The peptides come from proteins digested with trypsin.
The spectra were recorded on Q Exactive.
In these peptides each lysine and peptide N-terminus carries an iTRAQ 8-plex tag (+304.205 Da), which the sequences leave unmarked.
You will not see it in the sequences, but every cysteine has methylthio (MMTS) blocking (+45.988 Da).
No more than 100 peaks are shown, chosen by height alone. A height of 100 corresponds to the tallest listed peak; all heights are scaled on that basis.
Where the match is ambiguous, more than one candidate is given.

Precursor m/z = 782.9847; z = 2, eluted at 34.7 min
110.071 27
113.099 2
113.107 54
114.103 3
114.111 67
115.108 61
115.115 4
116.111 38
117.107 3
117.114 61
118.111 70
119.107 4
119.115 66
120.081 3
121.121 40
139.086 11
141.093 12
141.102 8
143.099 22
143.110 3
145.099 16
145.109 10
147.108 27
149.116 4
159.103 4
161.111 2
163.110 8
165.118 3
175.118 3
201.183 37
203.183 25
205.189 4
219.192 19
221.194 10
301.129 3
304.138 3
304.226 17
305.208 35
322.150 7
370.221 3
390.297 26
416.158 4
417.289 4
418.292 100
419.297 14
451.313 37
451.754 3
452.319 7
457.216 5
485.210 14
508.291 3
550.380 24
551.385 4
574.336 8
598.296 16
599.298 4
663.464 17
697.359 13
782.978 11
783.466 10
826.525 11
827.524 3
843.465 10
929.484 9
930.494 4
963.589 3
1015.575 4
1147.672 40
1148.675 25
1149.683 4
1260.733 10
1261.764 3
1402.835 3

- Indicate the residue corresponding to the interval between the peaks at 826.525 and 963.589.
  The peaks are 137.064 apart, matching histidine (H) with residue mass 137.059.

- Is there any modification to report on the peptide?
  None.

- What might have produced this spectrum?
  IPSHYIVK
Match confidence: 99%
Next best: none

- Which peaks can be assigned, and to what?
  m/z 110.071: imm(H)
m/z 113.107: reporter ion
m/z 114.103: reporter ion
m/z 114.111: reporter ion
m/z 115.108: reporter ion
m/z 115.115: reporter ion
m/z 116.111: reporter ion
m/z 117.107: reporter ion
m/z 117.114: reporter ion
m/z 118.111: reporter ion
m/z 119.107: reporter ion
m/z 119.115: reporter ion
m/z 121.121: reporter ion
m/z 301.129: int(HY)
m/z 304.138: int(PSH-H2O)
m/z 305.208: tag ion
m/z 322.150: int(PSH)
m/z 370.221: b4^2
m/z 390.297: a1
m/z 418.292: b1
m/z 419.297: b1 M+1
m/z 451.313: y1
m/z 451.754: b5^2
m/z 452.319: y1 M+1
m/z 485.210: int(PSHY)
m/z 508.291: b6^2
m/z 550.380: y2
m/z 551.385: y2 M+1
m/z 574.336: y7^2
m/z 598.296: int(PSHYI)
m/z 599.298: int(PSHYI) M+1
m/z 663.464: y3
m/z 697.359: int(PSHYIV)
m/z 782.978: p^2
m/z 826.525: y4
m/z 827.524: y4 M+1
m/z 963.589: y5
m/z 1015.575: b6
m/z 1147.672: y7
m/z 1148.675: y7 M+1
m/z 1149.683: y7 M+2

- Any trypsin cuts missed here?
  There are none.

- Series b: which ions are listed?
  b1, b4, b5 and b6.